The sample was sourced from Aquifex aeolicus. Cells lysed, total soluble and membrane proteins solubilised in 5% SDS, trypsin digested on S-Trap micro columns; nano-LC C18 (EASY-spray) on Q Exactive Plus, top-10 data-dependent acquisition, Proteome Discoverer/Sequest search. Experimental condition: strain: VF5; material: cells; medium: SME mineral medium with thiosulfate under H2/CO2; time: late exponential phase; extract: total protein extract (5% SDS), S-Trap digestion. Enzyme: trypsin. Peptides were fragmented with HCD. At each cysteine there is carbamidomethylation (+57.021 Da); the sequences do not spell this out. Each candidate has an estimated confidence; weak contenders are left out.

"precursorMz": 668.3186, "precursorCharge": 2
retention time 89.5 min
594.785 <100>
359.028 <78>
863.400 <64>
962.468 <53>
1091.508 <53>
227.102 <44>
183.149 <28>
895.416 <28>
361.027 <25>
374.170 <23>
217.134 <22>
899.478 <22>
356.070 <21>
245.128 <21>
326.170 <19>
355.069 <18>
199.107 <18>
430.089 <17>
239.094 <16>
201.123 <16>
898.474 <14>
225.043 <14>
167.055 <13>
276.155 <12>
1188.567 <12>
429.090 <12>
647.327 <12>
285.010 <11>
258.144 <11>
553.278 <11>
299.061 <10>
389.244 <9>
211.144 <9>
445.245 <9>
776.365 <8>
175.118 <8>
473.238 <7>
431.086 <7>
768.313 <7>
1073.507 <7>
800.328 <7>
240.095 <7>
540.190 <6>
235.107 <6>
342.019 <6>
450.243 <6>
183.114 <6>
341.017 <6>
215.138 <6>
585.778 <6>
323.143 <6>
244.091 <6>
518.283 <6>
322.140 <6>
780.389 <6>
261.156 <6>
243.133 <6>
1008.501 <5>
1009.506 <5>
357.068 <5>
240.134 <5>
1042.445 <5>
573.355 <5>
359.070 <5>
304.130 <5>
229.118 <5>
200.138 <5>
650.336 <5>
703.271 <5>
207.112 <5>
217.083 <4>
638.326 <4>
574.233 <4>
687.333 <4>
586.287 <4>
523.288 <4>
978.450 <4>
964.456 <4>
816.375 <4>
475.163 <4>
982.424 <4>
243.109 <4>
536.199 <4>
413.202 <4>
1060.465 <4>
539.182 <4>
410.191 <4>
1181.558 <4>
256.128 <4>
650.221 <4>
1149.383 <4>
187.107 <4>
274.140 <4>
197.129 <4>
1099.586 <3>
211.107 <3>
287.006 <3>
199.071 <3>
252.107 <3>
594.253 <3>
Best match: FPEVSEEEIEK
Conf.: firm, 99%
Modified residues: none
Calculated mass: 1334.6242 Da
Intensity explained: 40%
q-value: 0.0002
Observed mass: 1334.623 Da
Specificity: one end was not made by the enzyme
Peak annotations: 217.13 -> a2 | 245.13 -> b2 | 258.14 -> y2-H2O | 276.16 -> y2 | 326.17 -> int. PEV | 374.17 -> b3 | 389.24 -> y3 | 413.20 -> int. PEVS | 445.25 -> a4 | 473.24 -> b4 | 475.16 -> int. SEEE | 518.28 -> y4 | 585.78 -> y10-H2O++ | 594.79 -> y10++ | 647.33 -> y5 | 776.37 -> y6 | 863.40 -> y7 | 962.47 -> y8 | 1073.51 -> y9-H2O | 1091.51 -> y9 | 1188.57 -> y10